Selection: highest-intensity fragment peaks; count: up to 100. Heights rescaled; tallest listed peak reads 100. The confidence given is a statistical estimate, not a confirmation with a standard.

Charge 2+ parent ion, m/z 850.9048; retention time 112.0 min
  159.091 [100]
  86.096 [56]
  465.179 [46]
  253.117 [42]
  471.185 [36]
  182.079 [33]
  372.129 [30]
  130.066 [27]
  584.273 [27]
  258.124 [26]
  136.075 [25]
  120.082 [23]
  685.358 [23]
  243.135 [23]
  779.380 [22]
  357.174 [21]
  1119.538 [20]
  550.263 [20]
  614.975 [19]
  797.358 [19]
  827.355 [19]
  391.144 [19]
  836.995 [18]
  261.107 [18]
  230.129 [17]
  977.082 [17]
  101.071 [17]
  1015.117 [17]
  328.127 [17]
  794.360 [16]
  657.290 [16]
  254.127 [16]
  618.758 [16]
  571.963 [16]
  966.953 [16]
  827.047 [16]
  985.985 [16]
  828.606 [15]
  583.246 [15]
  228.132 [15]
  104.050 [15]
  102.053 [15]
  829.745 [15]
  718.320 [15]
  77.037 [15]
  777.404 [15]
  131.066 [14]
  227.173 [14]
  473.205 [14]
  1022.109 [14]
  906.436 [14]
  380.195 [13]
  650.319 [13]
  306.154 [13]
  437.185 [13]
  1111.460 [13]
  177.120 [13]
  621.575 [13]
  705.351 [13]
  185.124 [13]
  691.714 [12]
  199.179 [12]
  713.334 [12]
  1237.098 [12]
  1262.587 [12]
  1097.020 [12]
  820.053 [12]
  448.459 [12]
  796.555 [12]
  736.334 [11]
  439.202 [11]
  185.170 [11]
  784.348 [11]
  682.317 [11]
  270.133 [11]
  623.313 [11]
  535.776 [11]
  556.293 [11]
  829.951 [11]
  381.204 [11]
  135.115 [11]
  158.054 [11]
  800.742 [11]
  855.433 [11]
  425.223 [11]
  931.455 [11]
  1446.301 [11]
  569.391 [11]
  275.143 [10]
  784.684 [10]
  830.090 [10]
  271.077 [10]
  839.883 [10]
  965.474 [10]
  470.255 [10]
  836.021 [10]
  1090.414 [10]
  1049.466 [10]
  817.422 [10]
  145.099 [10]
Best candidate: WDYISAGLLNEWAY 0.75
Observed mass: 1699.795 Da
Interpreted peaks: y1 at 182.079; y2 at 253.117; y3 at 439.202; y8 at 965.474; b3 at 465.179; b6 at 736.334; b8 at 906.436; b11 at 1262.587; b6-H2O at 718.320; a3 at 437.185; imm(L/I) at 86.096; imm(Y) at 136.075; imm(W) at 159.091

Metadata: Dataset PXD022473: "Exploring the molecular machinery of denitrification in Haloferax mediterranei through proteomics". The sample under study is from Haloferax mediterranei ATCC 33500. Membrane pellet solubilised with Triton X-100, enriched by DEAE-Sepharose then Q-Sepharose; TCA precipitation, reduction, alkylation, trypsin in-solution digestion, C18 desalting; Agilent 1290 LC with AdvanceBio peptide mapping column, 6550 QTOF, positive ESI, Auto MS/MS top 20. The sample: strain: R-4 (ATCC 33500); material: membrane fraction (detergent micelles); genotype: wild type; treatment: anaerobic with 50 mM nitrate (denitrifying); time: 6 days anaerobic incubation; medium: 20% salt water with 0.5% yeast extract; extract: Triton X-100 solubilised membrane proteins; method: reversed-phase peptide LC, positive ESI QTOF, Auto MS/MS. The sample was digested using trypsin. The spectra were recorded with CID fragmentation.